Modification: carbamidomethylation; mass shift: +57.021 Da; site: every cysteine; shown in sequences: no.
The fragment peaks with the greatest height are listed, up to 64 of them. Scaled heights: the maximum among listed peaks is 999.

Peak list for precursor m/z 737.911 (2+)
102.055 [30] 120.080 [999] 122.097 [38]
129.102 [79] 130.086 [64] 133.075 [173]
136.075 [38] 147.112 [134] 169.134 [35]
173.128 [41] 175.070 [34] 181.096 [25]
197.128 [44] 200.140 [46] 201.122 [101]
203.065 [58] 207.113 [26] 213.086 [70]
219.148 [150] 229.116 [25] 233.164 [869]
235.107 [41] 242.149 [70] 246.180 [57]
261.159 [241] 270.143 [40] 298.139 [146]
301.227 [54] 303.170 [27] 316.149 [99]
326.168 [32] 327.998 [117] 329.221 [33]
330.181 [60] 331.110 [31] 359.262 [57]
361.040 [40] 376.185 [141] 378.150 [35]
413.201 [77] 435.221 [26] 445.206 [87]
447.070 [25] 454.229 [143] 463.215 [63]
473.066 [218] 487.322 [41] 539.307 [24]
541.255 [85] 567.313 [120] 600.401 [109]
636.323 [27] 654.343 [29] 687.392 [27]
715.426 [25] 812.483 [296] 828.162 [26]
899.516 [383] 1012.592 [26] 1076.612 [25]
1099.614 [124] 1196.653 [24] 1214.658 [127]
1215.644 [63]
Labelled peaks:
147.112 y1 +K
246.180 y2 +V
359.262 y3 +I
487.322 y4 +Q
600.401 y5 +L
715.426 y6 +D
812.483 y7 +P
899.516 y8 +S
1012.592 y9 +L
1214.658 y11 +DS
261.159 b2 +FL
376.185 b3 +D
463.215 b4 +S
129.102 y1-H2O
130.086 y1-NH3
1196.653 y11-H2O
445.206 b4-H2O
233.164 a2
435.221 a4
173.128 internal-SL-CO
175.070 internal-DS-CO
201.122 internal-SL
203.065 internal-DS
213.086 internal-PD
229.116 internal-LD
242.149 internal-LQ
298.139 internal-LDS-H2O
316.149 internal-LDS
326.168 internal-PDL
413.201 internal-LSPD
454.229 internal-PDLQ
567.313 internal-PDLQI
120.080 immonium F
Ranked matches:
- FLDSLSPDLQIVK, very high, 99%
PTMs: none
Molecular formula: C68H111N15O21
Bond coverage: 11 of 12
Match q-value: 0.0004
Measured neutral mass: 1473.807 Da
Residues whose order the peaks leave open: F1-L2

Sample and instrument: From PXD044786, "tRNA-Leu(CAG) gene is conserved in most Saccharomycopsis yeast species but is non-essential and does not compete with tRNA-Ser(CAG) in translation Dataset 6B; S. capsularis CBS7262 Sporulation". Source species: Saccharomycopsis capsularis. Sample conditions: strain: CBS7262; material: cells; treatment: sporulation conditions; medium: YM agar; time: 24 days at 25°C. The peptides come from proteins digested with trypsin. Instrument used: Q Exactive. Fragment m/z values are singly charged equivalents where a charge could be assigned, and as recorded otherwise.